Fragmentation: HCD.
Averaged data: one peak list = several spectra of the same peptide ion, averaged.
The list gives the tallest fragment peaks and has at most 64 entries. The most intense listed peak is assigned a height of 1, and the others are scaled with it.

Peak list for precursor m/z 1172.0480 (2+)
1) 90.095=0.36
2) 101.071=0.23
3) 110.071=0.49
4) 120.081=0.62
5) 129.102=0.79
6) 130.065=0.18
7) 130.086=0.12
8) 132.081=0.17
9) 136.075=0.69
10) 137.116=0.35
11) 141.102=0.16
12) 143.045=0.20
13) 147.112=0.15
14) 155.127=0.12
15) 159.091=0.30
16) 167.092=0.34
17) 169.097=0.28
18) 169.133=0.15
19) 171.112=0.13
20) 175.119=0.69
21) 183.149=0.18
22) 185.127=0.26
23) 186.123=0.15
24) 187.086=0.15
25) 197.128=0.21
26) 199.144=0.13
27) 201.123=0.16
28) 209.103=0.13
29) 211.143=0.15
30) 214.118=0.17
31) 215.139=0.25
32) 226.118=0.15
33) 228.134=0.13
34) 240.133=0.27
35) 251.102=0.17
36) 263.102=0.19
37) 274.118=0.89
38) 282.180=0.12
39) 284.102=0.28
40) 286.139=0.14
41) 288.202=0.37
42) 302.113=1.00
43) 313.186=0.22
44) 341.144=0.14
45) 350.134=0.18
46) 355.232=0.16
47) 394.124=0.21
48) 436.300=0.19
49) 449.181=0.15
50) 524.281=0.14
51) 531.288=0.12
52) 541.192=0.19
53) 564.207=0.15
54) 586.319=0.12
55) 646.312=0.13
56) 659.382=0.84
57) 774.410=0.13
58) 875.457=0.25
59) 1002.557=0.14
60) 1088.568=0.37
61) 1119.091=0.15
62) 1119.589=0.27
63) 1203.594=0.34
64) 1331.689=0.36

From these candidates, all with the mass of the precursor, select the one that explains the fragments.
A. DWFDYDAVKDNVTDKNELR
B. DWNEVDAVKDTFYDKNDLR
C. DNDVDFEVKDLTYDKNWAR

Option A. b and y ions with a match: 12 for A, 3 for B and 1 for C.

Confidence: 0.99
Matched peaks:
175.119,y1
288.202,y2
531.288,y4
659.382,y5
774.410,y6
875.457,y7
1088.568,y9
1203.594,y10
1331.689,y11
302.113,b2
449.181,b3
564.207,b4
284.102,b2-H2O
274.118,a2
171.112,internal AV
186.123,internal NV-CO
201.123,internal VT
214.118,internal NV
263.102,internal FD
286.139,internal DAV
350.134,internal YDA
394.124,internal DYD
541.192,internal FDYD
120.081,immonium F
136.075,immonium Y
159.091,immonium W